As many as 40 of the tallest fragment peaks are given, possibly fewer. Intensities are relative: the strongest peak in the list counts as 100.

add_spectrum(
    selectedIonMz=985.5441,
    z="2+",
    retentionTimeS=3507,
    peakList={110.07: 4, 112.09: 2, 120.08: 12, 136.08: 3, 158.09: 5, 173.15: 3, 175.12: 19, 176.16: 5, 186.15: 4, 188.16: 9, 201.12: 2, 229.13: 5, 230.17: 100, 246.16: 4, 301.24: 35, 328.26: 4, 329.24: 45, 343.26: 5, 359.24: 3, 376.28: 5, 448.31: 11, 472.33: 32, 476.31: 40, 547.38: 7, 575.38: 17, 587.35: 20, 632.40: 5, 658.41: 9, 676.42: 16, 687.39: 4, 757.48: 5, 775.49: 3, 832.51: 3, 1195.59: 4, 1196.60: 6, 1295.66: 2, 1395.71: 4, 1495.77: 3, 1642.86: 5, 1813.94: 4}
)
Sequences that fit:
1) [TMT6plex]-VFVTVGTTSFDDLIAR, probability 99%
Mass error: +0.7 ppm
Matched intensity: 85%
Backbone bonds with an ion: 11 of 15
Order taken from the database: T7-D11
Interpreted peaks: Imm-R-NH3 at 112.09, Imm-F at 120.08, y1-NH3 at 158.09, y1 at 175.12, internal-VT at 201.12, y2-NH3 at 229.13, whole tag at 230.17, y2 at 246.16, a1 at 301.24, b1 at 329.24, y3 at 359.24, a2 at 448.31, y4 at 472.33, b2 at 476.31, a3 at 547.38, b3 at 575.38, y5 at 587.35, b4-H2O at 658.41, b4 at 676.42, b5-H2O at 757.48, b5 at 775.49, b6 at 832.51, y11 at 1195.59, y13 at 1395.71

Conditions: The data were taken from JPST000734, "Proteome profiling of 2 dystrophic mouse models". The sample under study is from Mus musculus. Recorded for this sample: strain: C57BL/6 background; material: tibialis anterior muscle; health: mixed: healthy and Duchenne muscular dystrophy models; time: 80 weeks of age; multiplexed genotypes: wild type, mdx, mdx52 (3 mice each); fraction: IEF fraction 29. Peptides were generated by digestion with trypsin. The fragmentation method was HCD, and the measurements were made on Q Exactive.